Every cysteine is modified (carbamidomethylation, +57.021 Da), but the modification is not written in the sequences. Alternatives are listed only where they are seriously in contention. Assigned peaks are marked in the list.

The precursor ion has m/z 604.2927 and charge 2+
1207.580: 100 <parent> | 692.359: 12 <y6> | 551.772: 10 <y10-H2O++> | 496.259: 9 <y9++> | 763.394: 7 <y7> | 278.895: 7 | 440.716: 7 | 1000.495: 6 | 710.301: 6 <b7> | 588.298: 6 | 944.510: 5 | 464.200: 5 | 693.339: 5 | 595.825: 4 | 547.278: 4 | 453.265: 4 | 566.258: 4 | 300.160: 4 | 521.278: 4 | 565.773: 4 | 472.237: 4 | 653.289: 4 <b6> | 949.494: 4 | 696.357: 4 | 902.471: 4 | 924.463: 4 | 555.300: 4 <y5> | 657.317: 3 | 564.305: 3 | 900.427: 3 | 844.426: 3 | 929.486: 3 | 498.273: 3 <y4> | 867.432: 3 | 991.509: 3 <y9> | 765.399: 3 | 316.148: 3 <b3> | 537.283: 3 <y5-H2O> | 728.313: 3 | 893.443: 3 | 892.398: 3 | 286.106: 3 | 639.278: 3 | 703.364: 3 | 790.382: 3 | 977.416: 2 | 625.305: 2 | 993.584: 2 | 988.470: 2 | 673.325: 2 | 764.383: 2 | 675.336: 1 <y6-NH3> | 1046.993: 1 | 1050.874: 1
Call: SEVEAHGVSHR, very high
Modifications: none | Monoisotopic mass: 1206.5741 Da | Intensity explained: 53% | Source protein: Synemin (Synm, Q70IV5) | Protein's organism: Mus musculus | Cleavage: one end was not made by the enzyme

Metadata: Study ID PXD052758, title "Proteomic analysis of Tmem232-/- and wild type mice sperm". Sample species: Mus musculus. The sample: material: sperm from caudal epididymis; time: 8 weeks old; multiplexed genotypes: Tmem232 knockout and wild type. The peptides come from proteins digested with trypsin. The instrument in this experiment was timsTOF Pro. The peak lists were processed by MaxQuant, which moves fragments of known charge to their 1+ m/z.